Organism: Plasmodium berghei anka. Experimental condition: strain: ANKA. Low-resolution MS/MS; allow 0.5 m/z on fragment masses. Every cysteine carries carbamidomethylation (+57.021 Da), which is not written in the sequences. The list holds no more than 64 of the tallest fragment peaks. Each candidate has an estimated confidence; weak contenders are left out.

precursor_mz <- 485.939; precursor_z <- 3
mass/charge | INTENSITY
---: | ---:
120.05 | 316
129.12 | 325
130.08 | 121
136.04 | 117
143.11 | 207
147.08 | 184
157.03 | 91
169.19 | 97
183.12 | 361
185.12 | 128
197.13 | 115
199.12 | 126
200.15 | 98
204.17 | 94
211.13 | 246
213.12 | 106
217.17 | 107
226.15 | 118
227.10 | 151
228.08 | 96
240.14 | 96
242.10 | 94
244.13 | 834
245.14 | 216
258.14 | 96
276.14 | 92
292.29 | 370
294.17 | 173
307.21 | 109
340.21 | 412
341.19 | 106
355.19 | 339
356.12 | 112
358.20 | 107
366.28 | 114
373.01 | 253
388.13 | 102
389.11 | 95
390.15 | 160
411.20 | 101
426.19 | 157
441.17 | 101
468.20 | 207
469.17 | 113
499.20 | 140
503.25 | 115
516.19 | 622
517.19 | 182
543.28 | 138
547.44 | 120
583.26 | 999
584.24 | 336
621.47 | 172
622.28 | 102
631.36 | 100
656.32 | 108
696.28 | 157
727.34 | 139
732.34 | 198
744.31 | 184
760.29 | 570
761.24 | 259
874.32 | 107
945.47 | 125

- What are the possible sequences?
  KCNLPFLPIEPK
Confidence: high, 99%

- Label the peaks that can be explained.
  y1 +K 147.08
y2 +P 244.13
y3 +E 373.01
y5 +PI 583.26
y5 2+ 292.29
y6 +L 696.28
b4 516.19
b5 2+ +P 307.21
b6 +F 760.29
y1-H2O 129.12
y2-NH3 227.10
y4-H2O 468.20
b4-NH3 499.20
immonium F 120.05
b4 iso1 517.19
b6 iso1 761.24

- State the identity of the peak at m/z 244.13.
  The signal at m/z 244.13 is annotated y2: the last 2 residues (PK), charge 1+.

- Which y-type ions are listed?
  y1, y2, y3, y5 and y6.

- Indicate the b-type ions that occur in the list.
  b4, b5 and b6.